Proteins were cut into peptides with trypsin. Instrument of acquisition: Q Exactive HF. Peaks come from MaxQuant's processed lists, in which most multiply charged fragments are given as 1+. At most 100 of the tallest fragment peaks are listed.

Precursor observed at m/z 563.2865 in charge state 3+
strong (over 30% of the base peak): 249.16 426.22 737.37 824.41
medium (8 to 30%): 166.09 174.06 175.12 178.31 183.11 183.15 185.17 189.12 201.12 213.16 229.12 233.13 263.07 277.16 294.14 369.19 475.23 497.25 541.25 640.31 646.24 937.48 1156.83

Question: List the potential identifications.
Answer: YILVM[Oxidation]DISPVDNHR
Probability correct: 99%

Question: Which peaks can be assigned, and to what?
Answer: 175.12 y1, 426.22 y3, 541.25 y4, 640.31 y5, 737.37 y6, 369.19 y6(2+), 824.41 y7, 937.48 y8, 277.16 b2, 249.16 a2, 183.11 IS-18 internal, 185.17 LV-28 internal, 201.12 IS internal, 213.16 LV internal, 229.12 DI internal, 263.07 M[Oxidation]D internal

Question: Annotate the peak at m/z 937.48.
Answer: m/z 937.48, ion y8, the last 8 residues (ISPVDNHR), charge 1+.